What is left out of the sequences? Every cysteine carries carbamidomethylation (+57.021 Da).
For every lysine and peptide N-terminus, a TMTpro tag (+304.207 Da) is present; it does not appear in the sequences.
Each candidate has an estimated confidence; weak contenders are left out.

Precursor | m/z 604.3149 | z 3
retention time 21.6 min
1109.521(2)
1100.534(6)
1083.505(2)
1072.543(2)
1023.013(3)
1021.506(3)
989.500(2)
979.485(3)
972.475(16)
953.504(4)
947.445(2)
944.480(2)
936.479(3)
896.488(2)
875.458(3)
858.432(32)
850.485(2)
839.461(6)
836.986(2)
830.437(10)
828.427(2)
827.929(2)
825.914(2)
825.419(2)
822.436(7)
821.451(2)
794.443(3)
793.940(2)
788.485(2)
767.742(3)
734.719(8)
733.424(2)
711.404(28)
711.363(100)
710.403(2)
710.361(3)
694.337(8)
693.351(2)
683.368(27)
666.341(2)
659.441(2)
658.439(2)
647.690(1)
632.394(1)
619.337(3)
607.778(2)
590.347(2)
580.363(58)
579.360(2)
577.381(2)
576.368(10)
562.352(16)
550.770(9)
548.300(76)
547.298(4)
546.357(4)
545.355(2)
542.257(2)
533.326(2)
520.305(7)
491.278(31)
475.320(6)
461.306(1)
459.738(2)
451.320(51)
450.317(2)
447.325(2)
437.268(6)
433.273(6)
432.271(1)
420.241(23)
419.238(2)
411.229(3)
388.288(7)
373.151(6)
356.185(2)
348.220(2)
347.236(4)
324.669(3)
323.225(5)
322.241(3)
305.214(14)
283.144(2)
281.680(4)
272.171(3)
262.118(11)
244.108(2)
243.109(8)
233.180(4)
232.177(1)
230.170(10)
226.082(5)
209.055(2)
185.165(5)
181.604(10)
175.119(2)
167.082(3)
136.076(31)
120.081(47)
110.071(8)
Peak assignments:
y1+: 451.320
y2+: 580.363
y3+: 711.404
y4+: 839.461
y5+: 953.504
b1+: 420.241
b2+: 548.300
b3+: 711.363
b4+: 858.432
b5+: 972.475
b6+: 1100.534
y2-H2O+: 562.352
y2-H2O++: 281.680
y4-H2O+: 821.451
y4-NH3+: 822.436
y4-H2O++: 411.229
y5-NH3+: 936.479
b3-H2O+: 693.351
b3-NH3+: 694.337
b6-NH3+: 1083.505
a2+: 520.305
a3+: 683.368
a4+: 830.437
a5+: 944.480
a6+: 1072.543
int(NQ): 243.109
int(FN): 262.118
imm. F: 120.081
imm. Y: 136.076
tag ion: 305.214
Sequence: DQYFNQMEK
Estimated probability: 99%
Next best: none found
Molecular formula: C68[13C]14H125N15[15N]4O24S; Theoretical neutral mass: 1809.9217 Da; Bond coverage: 8 of 8; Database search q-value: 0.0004; Termini: one end was not made by the enzyme; Residues the ladder does not order: none

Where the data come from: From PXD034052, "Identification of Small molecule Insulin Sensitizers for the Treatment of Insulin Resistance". The material is from Mus musculus. Conditions of this sample: multiplex: pooled TMTpro-16plex channels of mixed experimental conditions. Digestion: trypsin. Spectra were acquired by HCD fragmentation; the instrument was Orbitrap Eclipse.